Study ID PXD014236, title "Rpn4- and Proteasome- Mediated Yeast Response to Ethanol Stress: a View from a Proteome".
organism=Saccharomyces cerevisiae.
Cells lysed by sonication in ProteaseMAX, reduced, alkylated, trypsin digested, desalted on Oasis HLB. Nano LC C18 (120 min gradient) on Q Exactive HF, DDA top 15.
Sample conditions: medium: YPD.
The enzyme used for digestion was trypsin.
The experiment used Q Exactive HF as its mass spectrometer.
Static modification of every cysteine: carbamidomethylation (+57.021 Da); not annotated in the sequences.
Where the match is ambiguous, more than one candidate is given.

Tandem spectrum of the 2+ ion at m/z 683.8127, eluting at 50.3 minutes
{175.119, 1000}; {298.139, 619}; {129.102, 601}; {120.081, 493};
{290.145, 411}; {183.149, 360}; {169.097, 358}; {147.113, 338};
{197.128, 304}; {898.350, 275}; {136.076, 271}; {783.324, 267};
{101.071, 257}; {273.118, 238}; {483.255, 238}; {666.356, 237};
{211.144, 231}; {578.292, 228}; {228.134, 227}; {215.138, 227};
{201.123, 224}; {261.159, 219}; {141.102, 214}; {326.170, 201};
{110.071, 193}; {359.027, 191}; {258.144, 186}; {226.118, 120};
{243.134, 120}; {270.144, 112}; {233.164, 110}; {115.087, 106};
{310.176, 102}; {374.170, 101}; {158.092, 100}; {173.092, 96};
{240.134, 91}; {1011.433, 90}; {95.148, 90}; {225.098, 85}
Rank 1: LNQLDGFSSDDR (near certain)
PTMs: none | Precursor mass error: -3.8 ppm | Protein: 26S proteasome regulatory subunit 6A (RPT5, P33297) | Protein positions: 309-320 | Organism: Saccharomyces cerevisiae | Cleavage: one end was not made by the enzyme | Order not shown by the fragments: L1-N2, G6-D10
Ion assignments: {"Q immonium": 101.071, "F immonium": 120.081, "y1-NH3+": 158.092, "y1+": 175.119, "b2+": 228.134, "y2-NH3+": 273.118, "y2+": 290.145, "y7+": 783.324, "y8+": 898.350, "y9+": 1011.433}